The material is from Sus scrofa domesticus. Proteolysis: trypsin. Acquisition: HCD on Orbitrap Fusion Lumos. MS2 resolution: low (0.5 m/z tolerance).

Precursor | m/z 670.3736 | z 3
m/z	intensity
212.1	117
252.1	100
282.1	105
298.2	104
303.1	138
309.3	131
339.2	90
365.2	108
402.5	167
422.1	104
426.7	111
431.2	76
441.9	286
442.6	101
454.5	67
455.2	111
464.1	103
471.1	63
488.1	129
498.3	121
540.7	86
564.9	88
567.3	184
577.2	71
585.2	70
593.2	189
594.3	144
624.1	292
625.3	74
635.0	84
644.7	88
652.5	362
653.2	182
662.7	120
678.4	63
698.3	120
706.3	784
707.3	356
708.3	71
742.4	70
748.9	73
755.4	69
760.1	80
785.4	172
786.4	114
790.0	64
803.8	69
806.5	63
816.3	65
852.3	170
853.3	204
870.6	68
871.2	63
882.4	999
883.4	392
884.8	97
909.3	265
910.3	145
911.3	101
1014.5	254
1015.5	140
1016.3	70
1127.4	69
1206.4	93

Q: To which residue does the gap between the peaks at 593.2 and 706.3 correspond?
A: Gap 113.1: leucine or isoleucine (L/I), residue mass 113.1.

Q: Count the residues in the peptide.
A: Residues: 18.

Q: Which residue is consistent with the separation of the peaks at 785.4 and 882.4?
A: The difference is 97.0, which corresponds to proline (P), residue mass 97.1.

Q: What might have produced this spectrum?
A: NHLVEIPPNLPSSLAELR(+10) - firm, 99%

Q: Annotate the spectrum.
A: 252.1 b2 | 298.2 y2 | 365.2 b3 | 441.9 y8(2+) or b8-H2O(2+) | 464.1 b4 | 498.3 y4 | 593.2 b5 | 652.5 y12(2+) | 698.3 y6 | 706.3 b6 | 707.3 b6 isotope | 785.4 y7 | 870.6 y16-H2O(2+) | 882.4 y8 | 883.4 y8 isotope | 1014.5 b9 | 1015.5 b9 isotope | 1127.4 b10

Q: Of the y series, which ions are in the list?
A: y2, y4, y6, y7, y8 and y12.

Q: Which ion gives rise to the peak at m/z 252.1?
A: You are looking at b2 at m/z 252.1, which corresponds to the first 2 residues (NH), charge 1+.